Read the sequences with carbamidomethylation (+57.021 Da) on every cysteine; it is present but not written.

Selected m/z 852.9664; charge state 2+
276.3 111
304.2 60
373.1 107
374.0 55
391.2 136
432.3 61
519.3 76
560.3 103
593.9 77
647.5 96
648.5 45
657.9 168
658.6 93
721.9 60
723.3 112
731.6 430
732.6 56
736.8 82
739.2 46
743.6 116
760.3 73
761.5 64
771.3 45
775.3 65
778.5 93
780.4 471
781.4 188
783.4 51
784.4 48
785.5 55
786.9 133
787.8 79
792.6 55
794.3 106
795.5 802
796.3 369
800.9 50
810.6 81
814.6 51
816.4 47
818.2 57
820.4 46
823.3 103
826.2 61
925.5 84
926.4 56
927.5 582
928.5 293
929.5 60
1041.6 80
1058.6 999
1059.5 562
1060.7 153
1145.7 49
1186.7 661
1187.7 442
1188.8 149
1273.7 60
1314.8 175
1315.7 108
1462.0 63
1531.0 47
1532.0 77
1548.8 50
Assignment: DKFKKMFGYKKER
Confidence: almost certain
Runners-up: nothing close
Calculated monoisotopic mass: 1703.9181 Da | Protein: ADP,ATP carrier protein (anc1, Q09188) | Residues: 113-125 | Precursor neutral mass: 1703.918 Da
Peak annotations: 304.2 y2 | 432.3 y3 | 560.3 y4 | 723.3 y5 | 780.4 y6 | 927.5 y7 | 1058.6 y8 | 1186.7 y9 | 593.9 y9²⁺ | 1314.8 y10 | 657.9 y10²⁺ | 731.6 y11²⁺ | 795.5 y12²⁺ | 391.2 b3 | 519.3 b4 | 647.5 b5 | 778.5 b6 | 925.5 b7 | 1145.7 b9 | 1273.7 b10 | 1041.6 y8-NH3 | 373.1 b3-H2O | 760.3 b6-H2O | 648.5 b5 13C | 781.4 y6 13C | 926.4 b7 13C | 928.5 y7 13C | 1059.5 y8 13C | 1187.7 y9 13C | 1315.7 y10 13C

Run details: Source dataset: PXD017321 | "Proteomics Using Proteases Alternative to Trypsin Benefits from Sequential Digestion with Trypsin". Taxon: Schizosaccharomyces pombe OY26. Recorded for this sample: strain: oy26; material: whole cell lysate; extract: in-gel digest with AspN. The protease used was Asp-N. Data were collected with CID fragmentation on LTQ Orbitrap Elite. Fragments were measured at unit resolution, so match them within 0.5 m/z.